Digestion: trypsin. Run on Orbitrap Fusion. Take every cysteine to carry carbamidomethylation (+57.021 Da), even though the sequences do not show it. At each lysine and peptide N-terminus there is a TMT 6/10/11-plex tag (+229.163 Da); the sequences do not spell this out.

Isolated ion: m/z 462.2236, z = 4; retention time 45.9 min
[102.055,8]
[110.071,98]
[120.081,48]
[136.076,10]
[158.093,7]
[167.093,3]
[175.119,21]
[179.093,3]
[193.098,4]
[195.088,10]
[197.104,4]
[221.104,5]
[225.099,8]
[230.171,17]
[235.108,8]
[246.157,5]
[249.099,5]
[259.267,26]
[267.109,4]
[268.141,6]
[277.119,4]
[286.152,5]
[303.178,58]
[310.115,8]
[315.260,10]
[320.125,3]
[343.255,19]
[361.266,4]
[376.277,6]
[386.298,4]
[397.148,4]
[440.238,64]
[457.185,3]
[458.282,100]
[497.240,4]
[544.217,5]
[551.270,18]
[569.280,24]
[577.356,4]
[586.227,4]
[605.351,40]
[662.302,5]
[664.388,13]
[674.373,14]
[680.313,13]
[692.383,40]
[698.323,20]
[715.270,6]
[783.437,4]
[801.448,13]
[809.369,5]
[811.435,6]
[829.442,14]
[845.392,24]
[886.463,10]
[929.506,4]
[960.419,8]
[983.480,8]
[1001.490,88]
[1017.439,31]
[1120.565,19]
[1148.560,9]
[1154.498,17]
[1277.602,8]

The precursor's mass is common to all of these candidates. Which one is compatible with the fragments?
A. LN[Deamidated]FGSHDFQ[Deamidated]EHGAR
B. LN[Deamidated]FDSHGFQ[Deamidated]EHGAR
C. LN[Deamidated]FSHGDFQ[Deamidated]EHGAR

C. The number of matched b and y ions is 15 for A, 13 for B and 19 for C.

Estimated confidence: near certain, 99%
Annotation: 102.055 -> imm. E; 110.071 -> imm. H; 120.081 -> imm. F; 158.093 -> y1-NH3; 167.093 -> internal HG-CO; 175.119 -> y1; 195.088 -> internal HG; 197.104 -> internal SH-CO; 225.099 -> internal SH; 230.171 -> intact tag; 235.108 -> internal FS; 246.157 -> y2; 249.099 -> internal EH-H2O; 267.109 -> internal EH; 277.119 -> internal FQ[Deamidated]; 286.152 -> y3-NH3; 303.178 -> y3; 310.115 -> internal HGD; 315.260 -> a1; 320.125 -> internal GDF; 343.255 -> b1; 397.148 -> internal SHGD; 440.238 -> y4; 457.185 -> internal HGDF; 458.282 -> b2; 551.270 -> y5-H2O; 569.280 -> y5; 577.356 -> a3; 605.351 -> b3; 664.388 -> a4; 674.373 -> b4-H2O; 680.313 -> y6-H2O; 692.383 -> b4; 698.323 -> y6; 801.448 -> a5; 811.435 -> b5-H2O; 829.442 -> b5; 845.392 -> y7; 886.463 -> b6; 960.419 -> y8; 983.480 -> b7-H2O; 1001.490 -> b7; 1017.439 -> y9; 1120.565 -> a8; 1148.560 -> b8; 1154.498 -> y10; 1277.602 -> b9